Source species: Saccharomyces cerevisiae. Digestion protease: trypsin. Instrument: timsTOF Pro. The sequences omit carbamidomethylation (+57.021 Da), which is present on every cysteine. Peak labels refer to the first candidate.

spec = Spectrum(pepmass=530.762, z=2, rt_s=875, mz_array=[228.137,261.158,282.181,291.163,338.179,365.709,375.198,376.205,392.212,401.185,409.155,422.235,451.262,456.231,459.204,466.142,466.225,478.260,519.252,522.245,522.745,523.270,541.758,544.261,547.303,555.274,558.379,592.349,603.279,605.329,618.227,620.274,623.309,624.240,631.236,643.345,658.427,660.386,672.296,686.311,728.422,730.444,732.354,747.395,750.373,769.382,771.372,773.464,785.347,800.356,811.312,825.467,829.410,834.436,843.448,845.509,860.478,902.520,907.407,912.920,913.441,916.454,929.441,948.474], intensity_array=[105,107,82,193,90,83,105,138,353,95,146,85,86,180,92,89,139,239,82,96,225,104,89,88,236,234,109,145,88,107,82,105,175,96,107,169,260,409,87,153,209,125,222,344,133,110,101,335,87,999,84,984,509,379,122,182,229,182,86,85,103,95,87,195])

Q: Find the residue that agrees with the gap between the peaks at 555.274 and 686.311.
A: Measured gap 131.037 versus residue mass 131.040: a match to methionine (M).

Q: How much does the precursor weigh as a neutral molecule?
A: That works out to 1059.509 Da: (m/z − 1.00728) × 2.

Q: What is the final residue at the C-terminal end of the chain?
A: Lysine, K.

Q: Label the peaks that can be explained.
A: 261.158 [b(2)], 291.163 [y(3)], 375.198 [b(3)], 392.212 [y(4)], 409.155 [internal NMY], 522.245 [p-NH3^2], 555.274 [y(5)], 686.311 [y(6)], 800.356 [y(7)], 913.441 [y(8)]

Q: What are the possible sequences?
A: FLNMYTSGK [0.99]

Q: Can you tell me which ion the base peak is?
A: Assignment for m/z 800.356: y(7), i.e. the last 7 residues (NMYTSGK), charge 1+.